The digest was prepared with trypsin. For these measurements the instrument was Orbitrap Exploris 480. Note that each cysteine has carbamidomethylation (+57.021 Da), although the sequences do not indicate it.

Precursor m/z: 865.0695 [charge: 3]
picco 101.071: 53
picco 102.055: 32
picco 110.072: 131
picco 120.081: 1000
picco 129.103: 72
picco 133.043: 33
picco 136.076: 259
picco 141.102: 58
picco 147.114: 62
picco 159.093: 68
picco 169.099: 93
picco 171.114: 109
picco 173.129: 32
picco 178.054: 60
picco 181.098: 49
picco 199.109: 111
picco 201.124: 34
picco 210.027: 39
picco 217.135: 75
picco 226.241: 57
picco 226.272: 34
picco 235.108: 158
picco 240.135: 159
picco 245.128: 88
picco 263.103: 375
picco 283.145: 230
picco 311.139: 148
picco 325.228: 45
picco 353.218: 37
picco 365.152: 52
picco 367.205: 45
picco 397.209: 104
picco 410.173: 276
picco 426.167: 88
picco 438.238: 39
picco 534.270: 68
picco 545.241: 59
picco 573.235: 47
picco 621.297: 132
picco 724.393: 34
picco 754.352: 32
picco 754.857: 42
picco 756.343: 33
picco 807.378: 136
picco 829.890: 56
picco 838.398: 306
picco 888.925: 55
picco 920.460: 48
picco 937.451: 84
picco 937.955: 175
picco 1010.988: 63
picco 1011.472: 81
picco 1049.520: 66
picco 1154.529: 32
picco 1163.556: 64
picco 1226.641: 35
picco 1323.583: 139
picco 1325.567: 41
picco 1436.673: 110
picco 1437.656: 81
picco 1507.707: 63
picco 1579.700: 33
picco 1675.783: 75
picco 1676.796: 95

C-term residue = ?
That is lysine (K).

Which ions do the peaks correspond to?
ion	m/z
immonium F	120.081
b2	263.103
y14(2+)	838.398
b3	410.173
immonium Y	136.076
FY-CO internal	283.145
y16(2+) iso1	937.955
PAA internal	240.135
a2	235.108
FY internal	311.139
y10	1323.583
y6	807.378
y5	621.297
immonium H	110.072
y3(2+)	199.109
y11	1436.673
y3	397.209
y14 iso1	1676.796
PA internal	169.099
DFY internal	426.167
FP internal	245.128
y16(2+)	937.451
FP-CO internal	217.135
y14	1675.783
y1-H2O	129.103
immonium W	159.093
y4	534.270
y8	1049.520
y9	1163.556
y12	1507.707
y17(2+)	1010.988
y1	147.114
a4	545.241
PA-CO internal	141.102
y14-NH3(2+)	829.890
y15(2+)	888.925
y7	920.460
b4	573.235
y12(2+) iso1	754.857
PTPAA internal	438.238
PAAL internal	353.218
immonium C(cam)	133.043
immonium E	102.055
y12(2+)	754.352

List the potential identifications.
FDFYFPTPAALCNEIWSHSYK
Confidence in the match: confident, 99%

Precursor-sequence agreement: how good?
The calculated m/z equals 865.0667; accordingly, the error equals +3.2 ppm.

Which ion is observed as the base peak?
You are looking at immonium F at m/z 120.081, which corresponds to the immonium ion of phenylalanine.

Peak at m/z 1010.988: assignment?
Peak at m/z 1010.988, assigned y17(2+): the last 17 residues (FPTPAALCNEIWSHSYK), charge 2+.